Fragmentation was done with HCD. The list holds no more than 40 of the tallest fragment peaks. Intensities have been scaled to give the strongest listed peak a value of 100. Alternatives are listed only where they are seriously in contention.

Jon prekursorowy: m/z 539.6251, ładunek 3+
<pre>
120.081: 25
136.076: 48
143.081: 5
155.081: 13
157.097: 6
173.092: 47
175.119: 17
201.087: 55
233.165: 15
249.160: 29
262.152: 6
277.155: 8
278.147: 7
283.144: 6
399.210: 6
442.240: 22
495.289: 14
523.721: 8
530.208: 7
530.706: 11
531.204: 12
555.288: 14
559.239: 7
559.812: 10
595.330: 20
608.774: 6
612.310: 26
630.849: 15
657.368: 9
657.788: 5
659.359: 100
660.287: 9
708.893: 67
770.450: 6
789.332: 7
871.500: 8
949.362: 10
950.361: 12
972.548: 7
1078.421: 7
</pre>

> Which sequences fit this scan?
AEVGAAETTLTELRR
Conf.: 0.99

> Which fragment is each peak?
  175.119 y(1)
  495.289 y(8)^2
  559.812 y(9)^2
  595.330 y(10)^2
  630.849 y(11)^2
  659.359 y(12)^2
  708.893 y(13)^2
  201.087 b(2)
  657.368 y(5)-NH3
  770.450 y(6)-NH3
  871.500 y(7)-NH3
  972.548 y(8)-NH3
  173.092 a(2)
  143.081 int AA
  157.097 int VG

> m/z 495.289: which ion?
The signal at m/z 495.289 corresponds to y(8)^2, namely the last 8 residues (TTLTELRR), charge 2+.

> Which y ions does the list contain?
y1, y8, y9, y10, y11, y12 and y13.